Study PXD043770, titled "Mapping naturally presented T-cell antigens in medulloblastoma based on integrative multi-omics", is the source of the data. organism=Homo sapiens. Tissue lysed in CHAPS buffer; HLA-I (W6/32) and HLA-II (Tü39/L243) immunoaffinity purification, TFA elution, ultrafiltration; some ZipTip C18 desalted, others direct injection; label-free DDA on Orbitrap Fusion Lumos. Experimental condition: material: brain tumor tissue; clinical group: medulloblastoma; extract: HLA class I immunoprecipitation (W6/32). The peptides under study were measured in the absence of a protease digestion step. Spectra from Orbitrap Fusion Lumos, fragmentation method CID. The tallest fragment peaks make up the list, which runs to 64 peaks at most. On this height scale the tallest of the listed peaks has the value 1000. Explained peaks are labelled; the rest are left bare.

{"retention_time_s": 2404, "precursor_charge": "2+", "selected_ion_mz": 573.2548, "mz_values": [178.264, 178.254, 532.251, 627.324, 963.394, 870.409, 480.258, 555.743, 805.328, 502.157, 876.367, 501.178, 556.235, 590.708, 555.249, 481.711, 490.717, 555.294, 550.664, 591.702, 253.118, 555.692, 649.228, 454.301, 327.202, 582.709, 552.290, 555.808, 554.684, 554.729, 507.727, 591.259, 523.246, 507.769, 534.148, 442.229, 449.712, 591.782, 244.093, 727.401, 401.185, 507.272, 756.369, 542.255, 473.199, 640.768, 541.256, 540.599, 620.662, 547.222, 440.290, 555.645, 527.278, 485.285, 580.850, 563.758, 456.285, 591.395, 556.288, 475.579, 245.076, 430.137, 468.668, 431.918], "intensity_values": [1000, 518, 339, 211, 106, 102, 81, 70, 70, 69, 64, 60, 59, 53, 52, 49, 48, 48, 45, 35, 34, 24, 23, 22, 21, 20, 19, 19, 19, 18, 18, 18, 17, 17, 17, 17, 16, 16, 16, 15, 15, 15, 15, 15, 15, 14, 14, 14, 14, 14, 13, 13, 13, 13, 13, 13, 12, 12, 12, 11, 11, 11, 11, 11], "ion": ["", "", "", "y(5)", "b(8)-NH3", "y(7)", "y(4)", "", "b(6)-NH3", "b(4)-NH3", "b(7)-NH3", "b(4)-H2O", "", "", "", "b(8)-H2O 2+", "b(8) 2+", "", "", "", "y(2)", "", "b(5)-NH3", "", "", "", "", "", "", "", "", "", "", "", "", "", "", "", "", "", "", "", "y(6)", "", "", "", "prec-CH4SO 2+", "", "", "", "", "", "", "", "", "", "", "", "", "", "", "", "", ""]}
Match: QM[Oxidation]NEFRASF
Confidence: 0.99
Molecular formula: C49H72N14O16S
Calculated monoisotopic mass: 1144.4971 Da
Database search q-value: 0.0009